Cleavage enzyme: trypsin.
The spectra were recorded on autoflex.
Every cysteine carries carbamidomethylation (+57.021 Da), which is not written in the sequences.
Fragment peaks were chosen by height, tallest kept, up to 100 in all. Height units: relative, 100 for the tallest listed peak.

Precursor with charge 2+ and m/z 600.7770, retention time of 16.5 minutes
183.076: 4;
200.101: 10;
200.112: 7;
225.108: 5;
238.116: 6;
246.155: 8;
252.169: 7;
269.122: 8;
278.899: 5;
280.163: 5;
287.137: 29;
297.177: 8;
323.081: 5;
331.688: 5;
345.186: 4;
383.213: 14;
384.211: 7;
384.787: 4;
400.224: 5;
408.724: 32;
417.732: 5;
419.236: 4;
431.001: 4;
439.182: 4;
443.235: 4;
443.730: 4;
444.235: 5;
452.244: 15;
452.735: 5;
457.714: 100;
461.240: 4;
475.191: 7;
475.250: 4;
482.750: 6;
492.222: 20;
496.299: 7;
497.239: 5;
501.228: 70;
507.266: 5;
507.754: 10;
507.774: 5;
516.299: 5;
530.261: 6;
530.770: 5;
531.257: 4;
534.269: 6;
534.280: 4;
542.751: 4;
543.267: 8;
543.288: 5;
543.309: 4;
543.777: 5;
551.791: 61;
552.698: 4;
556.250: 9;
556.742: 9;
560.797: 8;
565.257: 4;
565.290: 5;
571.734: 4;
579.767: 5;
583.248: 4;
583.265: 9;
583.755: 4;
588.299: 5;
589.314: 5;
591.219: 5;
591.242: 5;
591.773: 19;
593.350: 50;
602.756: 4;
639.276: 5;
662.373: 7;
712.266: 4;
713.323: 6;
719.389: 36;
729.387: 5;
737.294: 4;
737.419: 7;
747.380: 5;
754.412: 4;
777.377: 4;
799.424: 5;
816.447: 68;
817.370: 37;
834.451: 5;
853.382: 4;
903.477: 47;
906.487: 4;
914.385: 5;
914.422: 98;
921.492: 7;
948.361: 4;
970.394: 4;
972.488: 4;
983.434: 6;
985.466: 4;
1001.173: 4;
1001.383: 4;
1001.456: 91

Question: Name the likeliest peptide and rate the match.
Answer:
  AQSPGS(ph)PLHAR (0.99)

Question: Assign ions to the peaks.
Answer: y2+ 246.155, y3+ 383.213, y4+ 496.299, y5+ 593.350, y5++ 297.177, y7+ 817.370, y8+ 914.422, y8++ 457.714, y9+ 1001.456, y9++ 501.228, y10++ 565.257, b2+ 200.101, b3+ 287.137, y6-H3PO4+ 662.373, y6-H3PO4++ 331.688, y7-H3PO4+ 719.389, y8-H3PO4+ 816.447, y8-H3PO4++ 408.724, y9-H3PO4+ 903.477, y9-H2O+ 983.434, y9-H3PO4++ 452.244, y9-H2O++ 492.222, y10-H2O++ 556.250, y10-NH3++ 556.742, b2-NH3+ 183.076, b3-H2O+ 269.122, prec-H3PO4++ 551.791, prec-H2O++ 591.773, int. PLHA 419.236

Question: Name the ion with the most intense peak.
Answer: m/z 457.714 is assigned as y8++, that is, the last 8 residues (PGSPLHAR), charge 2+.

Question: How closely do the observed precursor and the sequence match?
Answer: The calculated value is m/z 600.7797, and the resulting error is -4.5 ppm.

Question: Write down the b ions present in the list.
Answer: b2 and b3.

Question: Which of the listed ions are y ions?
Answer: y2, y3, y4, y5, y7, y8, y9 and y10.